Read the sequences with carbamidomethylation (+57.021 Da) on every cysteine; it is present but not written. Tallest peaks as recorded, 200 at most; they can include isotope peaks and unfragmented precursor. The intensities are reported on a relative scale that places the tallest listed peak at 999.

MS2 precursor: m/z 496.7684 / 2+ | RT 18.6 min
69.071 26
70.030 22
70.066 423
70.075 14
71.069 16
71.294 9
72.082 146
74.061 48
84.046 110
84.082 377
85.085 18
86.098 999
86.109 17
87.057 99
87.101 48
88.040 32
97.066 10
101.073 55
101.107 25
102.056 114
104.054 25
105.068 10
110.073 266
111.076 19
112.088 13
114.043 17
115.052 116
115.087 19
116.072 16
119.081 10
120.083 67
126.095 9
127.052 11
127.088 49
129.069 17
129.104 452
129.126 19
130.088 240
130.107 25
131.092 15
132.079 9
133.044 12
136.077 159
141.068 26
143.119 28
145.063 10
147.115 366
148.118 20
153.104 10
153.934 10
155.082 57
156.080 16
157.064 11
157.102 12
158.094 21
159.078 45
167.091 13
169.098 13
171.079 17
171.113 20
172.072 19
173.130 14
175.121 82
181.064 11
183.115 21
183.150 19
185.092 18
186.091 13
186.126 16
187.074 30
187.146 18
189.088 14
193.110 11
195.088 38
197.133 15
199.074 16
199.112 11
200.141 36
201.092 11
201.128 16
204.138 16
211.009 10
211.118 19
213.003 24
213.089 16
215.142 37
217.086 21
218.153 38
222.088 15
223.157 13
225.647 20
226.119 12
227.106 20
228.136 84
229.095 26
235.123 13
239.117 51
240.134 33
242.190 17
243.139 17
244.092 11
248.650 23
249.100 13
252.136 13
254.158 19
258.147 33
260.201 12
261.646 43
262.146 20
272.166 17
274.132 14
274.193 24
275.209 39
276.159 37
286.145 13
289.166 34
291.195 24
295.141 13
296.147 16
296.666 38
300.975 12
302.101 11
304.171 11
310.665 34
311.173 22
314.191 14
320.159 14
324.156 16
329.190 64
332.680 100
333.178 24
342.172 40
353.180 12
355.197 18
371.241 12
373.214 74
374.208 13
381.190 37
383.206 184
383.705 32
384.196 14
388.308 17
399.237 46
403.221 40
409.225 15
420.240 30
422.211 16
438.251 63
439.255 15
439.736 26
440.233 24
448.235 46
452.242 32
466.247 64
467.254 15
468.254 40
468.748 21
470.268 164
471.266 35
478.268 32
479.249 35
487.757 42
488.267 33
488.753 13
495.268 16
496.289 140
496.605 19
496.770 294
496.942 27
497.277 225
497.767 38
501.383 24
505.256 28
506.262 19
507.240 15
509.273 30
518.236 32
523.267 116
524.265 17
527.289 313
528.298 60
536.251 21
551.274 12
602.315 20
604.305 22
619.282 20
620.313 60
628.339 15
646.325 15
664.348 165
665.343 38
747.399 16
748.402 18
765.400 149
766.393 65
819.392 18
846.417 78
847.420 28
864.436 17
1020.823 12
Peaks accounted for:
70.066,imm P
71.069,imm P M+1
74.061,imm T
84.046,imm E-H2O
84.082,imm K-NH3
85.085,imm K-NH3 M+1
86.098,imm L/I
87.057,a2
87.101,imm L/I M+1
101.107,imm K
102.056,imm E
110.073,imm H
111.076,imm H M+1
115.052,b2
127.088,internal GP-CO
129.104,y1-H2O
130.088,y1-NH3
130.107,y1-H2O M+1
131.092,y1-NH3 M+1
143.119,internal GI-CO
147.115,y1
148.118,y1 M+1
155.082,internal GP
171.113,internal GI
187.146,internal IT-CO
195.088,internal HG
197.133,internal IT-H2O
199.112,internal PE-CO
200.141,a3
215.142,internal IT
227.106,internal PE
228.136,b3
239.117,internal TH
252.136,internal GPP
258.147,y2-H2O
272.166,internal GIT
276.159,y2
310.665,b7^2+
311.173,b4-H2O
329.190,b4
332.680,y6^2+
333.178,y6^2+ M+1
355.197,y3-H2O
373.214,y3
383.206,y7^2+
383.705,y7^2+ M+1
409.225,internal GITH
438.251,a5
439.255,a5 M+1
448.235,b5-H2O
466.247,b5
467.254,b5 M+1
468.254,y9^2+
470.268,y4
487.757,p-H2O^2+
496.770,p^2+
497.277,p^2+ M+1
505.256,b6-H2O
506.262,b6-H2O M+1
509.273,y5-H2O
523.267,b6
527.289,y5
602.315,b7-H2O
620.313,b7
664.348,y6
747.399,y7-H2O
765.400,y7
846.417,b9
847.420,b9 M+1
Best candidate: GGITHGPPEK
Probability: 99%
Molecular formula: C43H69N13O14
Monoisotopic mass: 991.5087 Da
From protein: Very long-chain specific acyl-CoA dehydrogenase, mitochondrial (ACADVL, P49748)
Protein's organism: Homo sapiens
Precursor neutral mass: 991.522 Da
Termini: one end was not made by the enzyme
Order taken from the database: none

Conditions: In terms of species, the sample is from Homo sapiens. The sample: strain: HK-2; material: cells; treatment: sodium oxalate. The protein sample was treated with trypsin for digestion. Fragmentation: HCD; instrument: Q Exactive.